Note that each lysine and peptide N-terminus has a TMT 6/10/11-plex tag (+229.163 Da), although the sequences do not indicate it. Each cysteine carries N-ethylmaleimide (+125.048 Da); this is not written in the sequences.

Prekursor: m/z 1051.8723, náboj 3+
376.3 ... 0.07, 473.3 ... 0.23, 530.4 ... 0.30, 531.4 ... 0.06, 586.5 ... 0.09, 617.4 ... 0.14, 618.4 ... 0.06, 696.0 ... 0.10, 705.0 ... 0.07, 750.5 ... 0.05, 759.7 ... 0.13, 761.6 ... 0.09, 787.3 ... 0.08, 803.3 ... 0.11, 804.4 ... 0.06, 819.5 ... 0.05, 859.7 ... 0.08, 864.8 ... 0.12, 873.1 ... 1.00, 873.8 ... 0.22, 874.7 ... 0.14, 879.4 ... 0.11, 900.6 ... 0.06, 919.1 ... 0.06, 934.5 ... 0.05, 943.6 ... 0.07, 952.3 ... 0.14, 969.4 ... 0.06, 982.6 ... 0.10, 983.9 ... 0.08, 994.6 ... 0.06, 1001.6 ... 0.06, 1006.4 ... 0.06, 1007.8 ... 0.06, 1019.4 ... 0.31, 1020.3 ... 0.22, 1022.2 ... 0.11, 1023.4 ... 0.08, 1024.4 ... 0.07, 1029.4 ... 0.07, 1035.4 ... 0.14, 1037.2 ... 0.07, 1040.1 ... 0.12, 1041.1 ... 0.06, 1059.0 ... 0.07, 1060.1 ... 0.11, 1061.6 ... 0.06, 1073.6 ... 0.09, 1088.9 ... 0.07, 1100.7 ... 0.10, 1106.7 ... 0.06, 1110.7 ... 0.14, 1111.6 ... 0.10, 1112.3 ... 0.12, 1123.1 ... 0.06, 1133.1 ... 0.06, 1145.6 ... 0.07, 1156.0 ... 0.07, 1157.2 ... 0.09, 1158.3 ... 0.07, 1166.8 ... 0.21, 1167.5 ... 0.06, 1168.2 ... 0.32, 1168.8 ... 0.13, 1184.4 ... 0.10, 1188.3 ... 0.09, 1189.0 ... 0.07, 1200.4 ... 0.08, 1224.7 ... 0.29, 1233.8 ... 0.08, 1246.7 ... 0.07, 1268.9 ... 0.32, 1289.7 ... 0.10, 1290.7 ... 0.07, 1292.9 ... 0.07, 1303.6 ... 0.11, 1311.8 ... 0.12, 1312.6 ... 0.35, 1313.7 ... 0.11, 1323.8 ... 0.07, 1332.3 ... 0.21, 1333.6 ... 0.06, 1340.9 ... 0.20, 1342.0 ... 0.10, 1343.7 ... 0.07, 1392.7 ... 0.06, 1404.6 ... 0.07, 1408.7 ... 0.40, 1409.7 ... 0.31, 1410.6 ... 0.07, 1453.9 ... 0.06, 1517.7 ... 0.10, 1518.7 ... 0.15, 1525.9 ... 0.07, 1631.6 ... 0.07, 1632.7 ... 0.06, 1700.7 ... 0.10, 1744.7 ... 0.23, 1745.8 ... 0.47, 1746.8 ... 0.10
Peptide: CELSSSVQTDIN[Deamidated]LPYLTMDASGPK (0.40) or CELSSSVQTDINLPYLTMDASGPK with an M+1 precursor (0.35) or CELSSSVQ[Deamidated]TDINLPYLTMDASGPK (0.10)
Protein: Stress-70 protein, mitochondrial (Hspa9, P38647)
Organism: Mus musculus
Measured neutral mass: 3152.595 Da
Annotation for the first candidate: 376.3: y1; 473.3: y2; 530.4: y3; 531.4: y3 iso1; 617.4: y4; 618.4: y4 iso1; 705.0: y11++; 761.6: y12++; 787.3: b4; 803.3: y6; 804.4: y6 iso1; 873.1: b13++; 934.5: y7; 994.6: b15-H2O++; 1035.4: y8; 1060.1: b16++; 1110.7: b17++; 1184.4: y20++; 1224.7: b19-H2O++; 1233.8: b19++; 1268.9: b20++; 1289.7: b9; 1290.7: b9 iso1; 1303.6: b21-H2O++; 1311.8: y10; 1312.6: b21++; 1332.3: b22-H2O++; 1404.6: b10; 1408.7: y11; 1409.7: y11 iso1; 1517.7: b11; 1745.8: b13; 1746.8: b13 iso1

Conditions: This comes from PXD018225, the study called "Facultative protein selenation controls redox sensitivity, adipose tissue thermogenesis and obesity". Organism: Mus musculus. Peptides were produced with trypsin as the protease. Precursors were fragmented using CID; instrument: LTQ Orbitrap Velos. Fragment m/z values are accurate only to about 0.5.